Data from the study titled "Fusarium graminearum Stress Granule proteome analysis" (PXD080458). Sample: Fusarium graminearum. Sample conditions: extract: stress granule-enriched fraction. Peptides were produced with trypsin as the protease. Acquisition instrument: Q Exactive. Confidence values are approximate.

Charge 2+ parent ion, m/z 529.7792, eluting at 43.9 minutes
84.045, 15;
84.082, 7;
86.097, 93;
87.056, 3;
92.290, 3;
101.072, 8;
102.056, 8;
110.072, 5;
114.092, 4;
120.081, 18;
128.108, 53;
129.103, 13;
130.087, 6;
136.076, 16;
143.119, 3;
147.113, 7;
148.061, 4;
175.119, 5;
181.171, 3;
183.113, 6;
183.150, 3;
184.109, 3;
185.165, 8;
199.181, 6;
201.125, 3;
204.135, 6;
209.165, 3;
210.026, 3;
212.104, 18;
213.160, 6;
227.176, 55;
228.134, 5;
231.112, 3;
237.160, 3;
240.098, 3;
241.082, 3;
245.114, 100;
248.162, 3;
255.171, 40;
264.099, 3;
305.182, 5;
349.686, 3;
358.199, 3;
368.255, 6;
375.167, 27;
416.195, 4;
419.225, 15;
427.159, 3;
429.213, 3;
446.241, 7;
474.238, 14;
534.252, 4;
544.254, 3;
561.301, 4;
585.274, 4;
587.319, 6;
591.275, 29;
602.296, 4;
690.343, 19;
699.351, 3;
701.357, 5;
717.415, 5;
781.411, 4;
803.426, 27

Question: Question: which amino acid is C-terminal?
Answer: Glutamate, i.e. E.

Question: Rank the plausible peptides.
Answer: LNPNYVLPE
Estimated probability: 98%
Other possibilities: n/a

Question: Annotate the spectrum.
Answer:
| m/z | ion |
|---|---|
| 84.045 | imm(E-H2O) |
| 86.097 | imm(L/I) |
| 87.056 | imm(N) |
| 102.056 | imm(E) |
| 136.076 | imm(Y) |
| 148.061 | y1 |
| 228.134 | b2 |
| 245.114 | y2 |
| 358.199 | y3 |
| 375.167 | internal PNY |
| 474.238 | internal PNYV |
| 585.274 | b5-NH3 |
| 587.319 | internal PNYVL |
| 602.296 | b5 |

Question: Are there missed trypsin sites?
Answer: No, none.

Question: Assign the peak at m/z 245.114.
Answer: That's y2 at m/z 245.114, in other words the last 2 residues (PE), charge 1+.

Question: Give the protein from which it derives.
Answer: Mitochondrial import inner membrane translocase subunit TIM50 (MDCFG202_LOCUS342148, A0A9N8RH20, Gibberella zeae), residues 375 to 383 (not unique: other genes encoding it, 1).